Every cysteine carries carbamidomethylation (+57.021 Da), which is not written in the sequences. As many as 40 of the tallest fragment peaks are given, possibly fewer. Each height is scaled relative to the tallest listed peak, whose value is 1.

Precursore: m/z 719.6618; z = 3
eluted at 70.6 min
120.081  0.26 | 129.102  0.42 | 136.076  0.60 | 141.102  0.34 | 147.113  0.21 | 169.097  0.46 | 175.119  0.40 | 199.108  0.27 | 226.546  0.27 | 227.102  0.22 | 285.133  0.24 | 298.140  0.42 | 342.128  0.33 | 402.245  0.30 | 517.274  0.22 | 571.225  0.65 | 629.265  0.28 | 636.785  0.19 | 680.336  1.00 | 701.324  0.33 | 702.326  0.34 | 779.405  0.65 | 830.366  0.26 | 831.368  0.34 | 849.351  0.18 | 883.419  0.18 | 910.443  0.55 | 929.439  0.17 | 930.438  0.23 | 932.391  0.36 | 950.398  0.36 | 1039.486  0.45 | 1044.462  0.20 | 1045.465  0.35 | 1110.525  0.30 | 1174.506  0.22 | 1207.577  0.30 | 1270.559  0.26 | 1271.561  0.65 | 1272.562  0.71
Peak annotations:
175.119 y1
402.245 y3
517.274 y4
680.336 y5
779.405 y6
910.443 y7
1039.486 y8
1110.525 y9
1207.577 y10
629.265 b5
849.351 b7
950.398 b8
932.391 b8-H2O
141.102 internal PA-CO
169.097 internal PA
199.108 internal TP
298.140 internal PAE
136.076 imm Y
Top hit: VHDNYYGTPAEMVYDNIR
Confidence in the match: 99%
Molecular formula: C95H137N25O31S
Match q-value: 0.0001
Observed mass: 2155.964 Da
Order not shown by the fragments: V1-Y5, Y6-G7, N16-I17

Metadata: Sample: Fervidobacterium pennivorans DSM 9078. Recorded for this sample: strain: DSM 9078; genome: CP003260. The proteins were cleaved with trypsin. Recorded on Orbitrap Exploris 480.